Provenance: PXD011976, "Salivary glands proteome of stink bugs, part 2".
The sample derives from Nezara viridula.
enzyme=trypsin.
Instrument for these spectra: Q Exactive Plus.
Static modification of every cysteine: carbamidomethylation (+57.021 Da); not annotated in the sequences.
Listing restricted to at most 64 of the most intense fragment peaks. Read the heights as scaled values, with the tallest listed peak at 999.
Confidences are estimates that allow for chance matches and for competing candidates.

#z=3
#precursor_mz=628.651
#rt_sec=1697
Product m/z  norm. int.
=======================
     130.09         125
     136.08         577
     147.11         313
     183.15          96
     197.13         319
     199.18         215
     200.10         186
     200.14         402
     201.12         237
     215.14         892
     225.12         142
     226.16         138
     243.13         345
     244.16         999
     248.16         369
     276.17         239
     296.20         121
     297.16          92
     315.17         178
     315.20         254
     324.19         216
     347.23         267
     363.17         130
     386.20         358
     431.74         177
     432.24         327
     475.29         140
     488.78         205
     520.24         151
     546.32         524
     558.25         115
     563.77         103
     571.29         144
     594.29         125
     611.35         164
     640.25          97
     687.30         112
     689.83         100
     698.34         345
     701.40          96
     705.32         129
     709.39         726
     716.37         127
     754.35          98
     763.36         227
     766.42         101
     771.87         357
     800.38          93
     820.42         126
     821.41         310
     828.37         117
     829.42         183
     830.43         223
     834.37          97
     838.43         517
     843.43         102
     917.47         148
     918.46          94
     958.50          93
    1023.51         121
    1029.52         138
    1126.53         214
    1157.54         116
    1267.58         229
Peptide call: ELVFKEDGQEYAQVTK
P(correct): 0.99
Mods: none
Theoretical neutral mass: 1882.9313 Da
Backbone bonds with an ion: 13 of 15
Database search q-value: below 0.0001
From protein: Eukaryotic translation initiation factor 4C (NEZAVI_LOCUS15363, A0A9P0HSZ9)
Residues: 25-40
Species: Nezara viridula
Observed mass: 1882.931 Da
Order taken from the database: E1-L2, E6-D7
What each peak is: 130.09 y(1)-NH3; 136.08 immonium Y; 147.11 y(1); 200.10 internal-AQ; 201.12 internal-VT; 215.14 a(2); 225.12 b(2)-H2O; 243.13 b(2); 248.16 y(2); 276.17 internal-FK; 324.19 b(3)-H2O; 347.23 y(3); 363.17 internal-YAQ; 475.29 y(4); 520.24 internal-FKED; 546.32 y(5); 689.83 y(12)-NH3^2+; 698.34 y(12)^2+; 709.39 y(6); 763.36 y(13)-NH3^2+; 771.87 y(13)^2+; 820.42 y(7)-H2O; 821.41 y(14)^2+; 838.43 y(7); 843.43 b(7)-H2O; 918.46 b(8); 1023.51 y(9); 1157.54 b(10)-H2O; 1267.58 y(11)